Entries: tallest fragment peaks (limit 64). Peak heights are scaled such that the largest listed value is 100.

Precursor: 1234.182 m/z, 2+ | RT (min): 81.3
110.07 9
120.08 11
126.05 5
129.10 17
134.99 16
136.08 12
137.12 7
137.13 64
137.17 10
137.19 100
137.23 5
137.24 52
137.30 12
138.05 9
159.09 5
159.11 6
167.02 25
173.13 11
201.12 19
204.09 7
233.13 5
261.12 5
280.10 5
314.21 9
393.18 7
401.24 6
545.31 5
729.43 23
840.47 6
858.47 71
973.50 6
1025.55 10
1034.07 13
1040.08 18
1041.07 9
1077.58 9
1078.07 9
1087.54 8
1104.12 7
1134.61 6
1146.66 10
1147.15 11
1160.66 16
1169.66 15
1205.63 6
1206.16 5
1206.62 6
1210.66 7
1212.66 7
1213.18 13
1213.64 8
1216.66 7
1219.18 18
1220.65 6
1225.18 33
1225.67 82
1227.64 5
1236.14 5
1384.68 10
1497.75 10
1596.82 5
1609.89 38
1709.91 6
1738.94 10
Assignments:
545.31  y4
729.43  y6
858.47  y7
973.50  y8
1087.54  y9
1034.07  y19++
1077.58  y20++
201.12  b2
314.21  b3
401.24  b4
1609.89  b16
1738.94  b17
1040.08  b20++
1104.12  b21++
1160.66  b22++
840.47  y7-H2O
1384.68  y12-NH3
1025.55  y19-NH3++
173.13  a2
1225.18  parent-H2O++
1225.67  parent-NH3++
Shortlist: {"SLLSPGSVLVLSARNDEALRQLE": "near certain, 99%"}
Elemental formula: C106H183N31O36; Theoretical neutral mass: 2466.3442 Da; Matched intensity: 42%; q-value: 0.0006; Stretches of unproven order: S1-L2, P5-R14, A18-L19

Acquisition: Organisms in this study: Escherichia coli and Homo sapiens. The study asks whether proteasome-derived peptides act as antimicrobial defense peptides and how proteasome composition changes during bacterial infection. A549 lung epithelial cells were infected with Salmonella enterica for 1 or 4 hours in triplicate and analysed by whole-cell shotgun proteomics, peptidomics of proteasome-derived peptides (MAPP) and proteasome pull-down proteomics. Recorded for this sample: strain: A549; material: cells. The experiment did not involve protease digestion of the sample. Note that the data were acquired on Orbitrap Exploris 480 with HCD fragmentation.